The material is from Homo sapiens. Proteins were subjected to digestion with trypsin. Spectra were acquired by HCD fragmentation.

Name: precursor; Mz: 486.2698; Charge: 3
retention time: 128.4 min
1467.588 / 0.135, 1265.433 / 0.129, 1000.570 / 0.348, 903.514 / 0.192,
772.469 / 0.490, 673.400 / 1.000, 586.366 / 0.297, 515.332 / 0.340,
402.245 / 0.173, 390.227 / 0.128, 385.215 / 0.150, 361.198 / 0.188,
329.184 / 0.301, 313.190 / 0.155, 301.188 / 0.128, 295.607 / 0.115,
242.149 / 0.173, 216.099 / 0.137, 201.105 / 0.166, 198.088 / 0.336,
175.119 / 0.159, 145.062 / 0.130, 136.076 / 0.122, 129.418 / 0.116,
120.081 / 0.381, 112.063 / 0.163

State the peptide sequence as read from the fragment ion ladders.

The precursor's neutral mass is 1455.788 Da, given m/z 486.2698 and charge 3+.

y fragments, read from the C-terminus, starting with one water and one proton (19.018):
y1 175.119: +156.101 = R
y3 402.245: +227.126 = a gap that may be A + R, or L/I + N, or Q + V (this step gives no order)
y4 515.332: +113.087 = L/I
y5 586.366: +71.034 = A
y6 673.400: +87.034 = S
y7 772.469: +99.069 = V
y8 903.514: +131.045 = M
y9 1000.570: +97.056 = P
From the last y ion to the whole peptide (MH+): 456.22 = residues not identified by this step

The b ladder begins at 1.007 (a proton) and is read from the N-terminus:
b ion 145.062: +144.055 = a gap that may be G + S (this step gives no order)
b ion 216.099: +71.037 = A
b ion 329.184: +113.085 = L/I

Joining the ladders at b 329.184 and y 1000.570: 128.05 = Q

These steps get as far as [144.055]ALQPMVSAL[227.126]R, leaving the gaps open. Any L could be I.

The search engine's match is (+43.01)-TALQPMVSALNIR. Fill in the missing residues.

(+43.01)-T accounts for the 144.055 gap (calc. 144.053).
NI accounts for the 227.126 gap (calc. 227.127).
Whole peptide: calculated 1455.787 Da, measured 1455.788.

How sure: 0.90
Annotation: y_1 = 175.119, y_3 = 402.245, y_4 = 515.332, y_5 = 586.366, y_6 = 673.400, y_7 = 772.469, y_8 = 903.514, y_9 = 1000.570, b_1 = 145.062, b_2 = 216.099, b_3 = 329.184, y_3-NH3 = 385.215, b_2-H2O = 198.088, a_3 = 301.188, int(LQ) = 242.149, int(ALQ) = 313.190